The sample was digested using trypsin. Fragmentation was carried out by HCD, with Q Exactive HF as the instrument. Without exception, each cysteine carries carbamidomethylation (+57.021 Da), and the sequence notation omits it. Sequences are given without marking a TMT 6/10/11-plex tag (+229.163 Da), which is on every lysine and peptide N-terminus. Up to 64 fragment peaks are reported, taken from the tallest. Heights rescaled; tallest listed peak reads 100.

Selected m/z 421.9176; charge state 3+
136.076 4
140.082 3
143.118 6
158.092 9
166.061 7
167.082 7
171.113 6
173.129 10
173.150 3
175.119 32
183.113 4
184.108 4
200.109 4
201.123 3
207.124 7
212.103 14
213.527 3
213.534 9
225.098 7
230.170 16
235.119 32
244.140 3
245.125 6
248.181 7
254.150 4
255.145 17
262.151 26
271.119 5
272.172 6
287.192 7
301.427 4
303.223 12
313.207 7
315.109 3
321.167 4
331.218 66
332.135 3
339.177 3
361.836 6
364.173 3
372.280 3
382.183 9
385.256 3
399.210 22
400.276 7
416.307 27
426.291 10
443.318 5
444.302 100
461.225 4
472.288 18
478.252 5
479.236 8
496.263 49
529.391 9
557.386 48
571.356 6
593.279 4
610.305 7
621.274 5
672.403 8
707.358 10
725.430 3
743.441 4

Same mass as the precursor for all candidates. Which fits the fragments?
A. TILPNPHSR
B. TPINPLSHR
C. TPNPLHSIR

A, sequence TILPNPHSR. How many b and y ions match? 10 for A, 4 for B and 2 for C.

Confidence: 99%
Matched peaks:
158.09	y1-NH3
175.12	y1
184.11	int(PN-CO)
200.11	y3++
207.12	int(PH-CO)
212.10	int(PN)
225.10	int(HS)
230.17	tag ion
235.12	int(PH)
244.14	y2-H2O
245.13	y2-NH3
262.15	y2
303.22	a1
331.22	b1
382.18	y3-NH3
399.21	y3
416.31	a2
426.29	b2-H2O
444.30	b2
478.25	y4-H2O
479.24	y4-NH3
496.26	y4
529.39	a3
557.39	b3
593.28	y5-NH3
610.31	y5
707.36	y6